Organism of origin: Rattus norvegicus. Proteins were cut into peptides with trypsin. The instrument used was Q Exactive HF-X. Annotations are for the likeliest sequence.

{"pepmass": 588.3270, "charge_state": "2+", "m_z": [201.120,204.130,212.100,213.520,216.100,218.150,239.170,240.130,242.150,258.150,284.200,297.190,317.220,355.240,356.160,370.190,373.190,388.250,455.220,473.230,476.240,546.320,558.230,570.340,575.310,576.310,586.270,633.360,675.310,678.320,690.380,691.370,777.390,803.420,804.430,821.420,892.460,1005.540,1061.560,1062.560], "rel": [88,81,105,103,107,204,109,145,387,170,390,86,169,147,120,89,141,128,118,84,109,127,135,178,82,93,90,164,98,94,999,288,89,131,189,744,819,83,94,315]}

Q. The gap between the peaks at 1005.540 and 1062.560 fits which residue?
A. The peaks are 57.020 apart, matching glycine (G) with residue mass 57.021.

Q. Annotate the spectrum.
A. 218.150 [y2]; 317.220 [y3]; 388.250 [y4]; 546.320 [y6]; 633.360 [y7]; 690.380 [y8]; 821.420 [y9]; 892.460 [y10]; 1005.540 [y11]; 1062.560 [y12]; 284.200 [b3]; 355.240 [b4]; 201.120 [y2-NH3]; 803.420 [y9-H2O]; 242.150 [GIA internal]; 373.190 [GIAM internal]

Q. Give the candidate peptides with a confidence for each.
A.
- IGIAMGSGTAVAK [confident, 99%]

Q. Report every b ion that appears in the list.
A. b3 and b4.

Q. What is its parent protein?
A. Sarcoplasmic/endoplasmic reticulum calcium ATPase 1 (Atp2a1, Q64578), residues 716 to 728; the same sequence is also encoded elsewhere (other genes: 5).

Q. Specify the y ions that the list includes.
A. y2, y3, y4, y6, y7, y8, y9, y10, y11 and y12.

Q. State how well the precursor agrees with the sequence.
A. The calculated m/z comes out at 588.3263, for an error of +1.2 ppm.